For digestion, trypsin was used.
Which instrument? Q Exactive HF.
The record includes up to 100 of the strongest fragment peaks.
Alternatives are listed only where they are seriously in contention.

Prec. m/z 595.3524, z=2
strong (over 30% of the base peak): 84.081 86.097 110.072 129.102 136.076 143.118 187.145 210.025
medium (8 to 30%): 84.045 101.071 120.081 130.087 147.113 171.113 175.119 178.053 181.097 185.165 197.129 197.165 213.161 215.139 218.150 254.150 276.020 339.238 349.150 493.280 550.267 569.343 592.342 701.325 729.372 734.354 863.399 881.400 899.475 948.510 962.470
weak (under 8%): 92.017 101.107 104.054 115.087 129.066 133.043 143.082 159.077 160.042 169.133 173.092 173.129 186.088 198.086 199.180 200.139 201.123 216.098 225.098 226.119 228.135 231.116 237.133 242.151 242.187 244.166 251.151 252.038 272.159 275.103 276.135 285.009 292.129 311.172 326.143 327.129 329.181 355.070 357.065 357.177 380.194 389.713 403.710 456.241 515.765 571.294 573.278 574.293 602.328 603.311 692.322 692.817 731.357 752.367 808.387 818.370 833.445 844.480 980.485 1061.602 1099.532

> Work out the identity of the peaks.
147.11	y1
218.15	y2
493.28	y4
592.34	y5
948.51	y8
1061.60	y9
242.19	b2
844.48	b7
129.10	y1-18
130.09	y1-17
200.14	y2-18
201.12	y2-17
329.18	y3-17
101.11	a1
84.05	imm(E-18)
84.08	imm(K-17)
86.10	imm(L/I)
101.07	imm(Q)
120.08	imm(F)

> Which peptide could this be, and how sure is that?
1. KIENIVFQAK - 0.99

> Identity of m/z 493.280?
The peak at m/z 493.280 is the ion y4, which here means the last 4 residues (FQAK), charge 1+.

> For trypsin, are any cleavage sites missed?
Number missed: 1, directly after K1.

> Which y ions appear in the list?
y1, y2, y4, y5, y8 and y9.